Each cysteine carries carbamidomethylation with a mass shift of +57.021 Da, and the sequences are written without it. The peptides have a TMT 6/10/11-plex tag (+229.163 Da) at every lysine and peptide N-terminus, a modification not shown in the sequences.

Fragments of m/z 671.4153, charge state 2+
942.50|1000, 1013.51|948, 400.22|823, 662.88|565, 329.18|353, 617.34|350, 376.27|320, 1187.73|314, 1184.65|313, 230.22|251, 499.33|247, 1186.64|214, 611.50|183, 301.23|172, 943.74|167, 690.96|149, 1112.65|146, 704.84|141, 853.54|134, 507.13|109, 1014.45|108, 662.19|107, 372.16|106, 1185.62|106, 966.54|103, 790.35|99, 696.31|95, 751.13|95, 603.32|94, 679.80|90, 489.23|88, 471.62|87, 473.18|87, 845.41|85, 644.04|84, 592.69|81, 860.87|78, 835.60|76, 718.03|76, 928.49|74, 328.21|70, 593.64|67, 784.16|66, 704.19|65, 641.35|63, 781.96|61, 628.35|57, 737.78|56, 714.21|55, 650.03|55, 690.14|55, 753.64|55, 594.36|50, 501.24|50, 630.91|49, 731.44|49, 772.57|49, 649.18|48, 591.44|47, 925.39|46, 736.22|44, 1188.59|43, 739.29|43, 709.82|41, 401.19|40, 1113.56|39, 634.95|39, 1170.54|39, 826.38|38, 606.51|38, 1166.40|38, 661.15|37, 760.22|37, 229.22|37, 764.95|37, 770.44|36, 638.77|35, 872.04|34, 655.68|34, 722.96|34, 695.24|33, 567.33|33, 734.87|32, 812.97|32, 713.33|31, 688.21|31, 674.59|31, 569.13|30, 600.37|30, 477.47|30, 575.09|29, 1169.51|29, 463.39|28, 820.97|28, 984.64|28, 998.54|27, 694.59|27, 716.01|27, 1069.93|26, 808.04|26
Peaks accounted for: 301.23: a1+, 329.18: b1+, 372.16: a2+, 376.27: y1+, 400.22: b2+, 401.19: b2+ iso1, 489.23: y2+, 594.36: b4-NH3+, 603.32: y3+, 662.19: parent-H2O++, 731.44: y4+, 845.41: y5+, 853.54: b6+, 942.50: y6+, 966.54: b7+, 1013.51: y7+, 1014.45: y7+ iso1
Assignment: VAPNQNLK (prob. 99%)
Modified residues: only the fixed ones
Elemental formula: C54[13C]8H106N14[15N]2O16
Theoretical neutral mass: 1340.8182 Da
Cleavages seen: 7 of 7
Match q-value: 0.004
Source protein: Collagen alpha-2(VI) chain (COL6A2, P12110)
Protein positions: 190-197
Protein's organism: Homo sapiens
Precursor neutral mass: 1340.816 Da
Specificity: one end was not made by the enzyme
Order not fixed by the main ion series: none

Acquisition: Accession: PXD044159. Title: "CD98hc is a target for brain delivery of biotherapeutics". The sample was taken from Homo sapiens. Digestion of the proteins employed trypsin. For these measurements the instrument was Orbitrap Fusion and fragmentation was done by CID. Low-resolution MS/MS; allow 0.5 m/z on fragment masses.